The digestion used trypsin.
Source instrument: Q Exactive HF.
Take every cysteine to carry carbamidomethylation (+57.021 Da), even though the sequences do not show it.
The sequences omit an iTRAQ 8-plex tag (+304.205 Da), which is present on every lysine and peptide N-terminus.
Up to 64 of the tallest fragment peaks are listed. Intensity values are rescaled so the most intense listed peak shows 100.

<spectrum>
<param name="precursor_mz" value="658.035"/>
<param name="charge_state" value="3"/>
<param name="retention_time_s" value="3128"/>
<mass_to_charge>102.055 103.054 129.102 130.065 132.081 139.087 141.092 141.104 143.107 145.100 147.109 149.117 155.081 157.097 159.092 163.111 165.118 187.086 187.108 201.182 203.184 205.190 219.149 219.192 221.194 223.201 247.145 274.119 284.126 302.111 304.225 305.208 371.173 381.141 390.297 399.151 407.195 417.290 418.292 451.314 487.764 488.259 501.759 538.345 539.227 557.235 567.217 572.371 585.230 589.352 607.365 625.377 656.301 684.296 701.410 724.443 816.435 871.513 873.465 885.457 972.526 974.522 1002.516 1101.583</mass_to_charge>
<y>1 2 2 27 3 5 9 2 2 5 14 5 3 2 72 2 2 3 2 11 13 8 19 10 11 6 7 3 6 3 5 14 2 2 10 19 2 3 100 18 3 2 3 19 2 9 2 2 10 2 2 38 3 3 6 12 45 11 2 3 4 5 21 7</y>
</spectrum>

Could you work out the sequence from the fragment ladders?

Precursor m/z 658.035 at 3+ works out to 1971.083 Da neutral mass.

y series, C-terminal residue first, counted from water plus a proton (19.018):
y1 451.314: +432.296 = K(+304.21)
y2 538.345: +87.031 = S
y3 625.377: +87.032 = S
y4 724.443: +99.066 = V
y5 871.513: +147.070 = F
The last y ion falls 1100.58 short of MH+, which corresponds to a gap of unknown composition

b ladder, starting at 1.007 for a proton, read from the N-terminus:
b1 418.292: +417.285 = L/I with the terminal +304.21
b3 572.371: +154.079 = a gap that may be G + P (this step gives no order)
b4 701.410: +129.039 = E
b5 816.435: +115.025 = D
b6 1002.516: +186.081 = W
b7 1101.583: +99.067 = V

That gives L[154.079 Da]EDWVFVSSK; these steps do not settle the rest. Each L may be isoleucine.

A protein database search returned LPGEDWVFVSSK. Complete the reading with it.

The gap of 154.079 is PG, calculated 154.074.
The whole peptide comes to 1971.093 Da, against 1971.083 measured.

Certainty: 0.99
Assignments: 451.314 y1; 538.345 y2; 625.377 y3; 724.443 y4; 871.513 y5; 418.292 b1; 572.371 b3; 701.410 b4; 816.435 b5; 1002.516 b6; 1101.583 b7; 607.365 y3-H2O; 390.297 a1; 974.522 a6; 155.081 int PG; 187.108 int VS; 274.119 int DW-CO; 302.111 int DW; 399.151 int PGED; 585.230 int PGEDW; 684.296 int PGEDWV; 102.055 imm(E); 159.092 imm(W); 305.208 tag ion